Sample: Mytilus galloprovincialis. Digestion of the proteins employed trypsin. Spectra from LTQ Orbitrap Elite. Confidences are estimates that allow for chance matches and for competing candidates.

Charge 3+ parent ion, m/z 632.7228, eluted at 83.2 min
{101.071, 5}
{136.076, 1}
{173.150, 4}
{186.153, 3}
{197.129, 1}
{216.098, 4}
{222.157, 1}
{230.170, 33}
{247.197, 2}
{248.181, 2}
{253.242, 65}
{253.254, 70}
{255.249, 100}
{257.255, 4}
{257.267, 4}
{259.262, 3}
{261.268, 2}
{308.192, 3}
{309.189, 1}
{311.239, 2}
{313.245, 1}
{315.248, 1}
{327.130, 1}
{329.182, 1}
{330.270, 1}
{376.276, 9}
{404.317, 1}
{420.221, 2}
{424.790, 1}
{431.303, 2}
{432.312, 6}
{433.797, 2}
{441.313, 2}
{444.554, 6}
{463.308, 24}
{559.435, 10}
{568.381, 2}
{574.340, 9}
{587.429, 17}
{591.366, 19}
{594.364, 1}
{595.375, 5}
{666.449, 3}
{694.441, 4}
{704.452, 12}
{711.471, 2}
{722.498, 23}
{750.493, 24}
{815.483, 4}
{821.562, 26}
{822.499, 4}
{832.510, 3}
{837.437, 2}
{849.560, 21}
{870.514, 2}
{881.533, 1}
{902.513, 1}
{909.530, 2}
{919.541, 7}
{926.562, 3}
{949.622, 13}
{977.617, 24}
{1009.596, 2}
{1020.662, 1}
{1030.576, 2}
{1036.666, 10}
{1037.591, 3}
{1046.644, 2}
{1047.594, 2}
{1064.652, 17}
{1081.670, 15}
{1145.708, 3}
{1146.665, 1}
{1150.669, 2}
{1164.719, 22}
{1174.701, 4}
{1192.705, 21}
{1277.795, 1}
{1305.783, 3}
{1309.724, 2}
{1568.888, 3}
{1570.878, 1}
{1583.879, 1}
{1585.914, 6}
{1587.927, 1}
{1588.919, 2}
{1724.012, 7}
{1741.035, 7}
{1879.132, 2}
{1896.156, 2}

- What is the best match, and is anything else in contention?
  [TMT6plex]-K[TMT6plex]YVQSQLQSK[TMT6plex] [good]

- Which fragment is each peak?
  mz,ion
101.071,immonium Q
136.076,immonium Y
230.170,tag ion
329.182,SQL internal
376.276,y1
463.308,y2
559.435,a1
574.340,y3-NH3
587.429,b1
591.366,y3
704.452,y4
722.498,a2
750.493,b2
815.483,y5-NH3
821.562,a3
832.510,y5
849.560,b3
902.513,y6-NH3
919.541,y6
949.622,a4
977.617,b4
1030.576,y7-NH3
1046.644,b5-H2O
1047.594,y7
1064.652,b5
1146.665,y8
1164.719,a6
1174.701,b6-H2O
1192.705,b6
1277.795,a7
1305.783,b7
1309.724,y9
1896.156,p

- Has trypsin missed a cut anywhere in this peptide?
  The count is 1, after K1.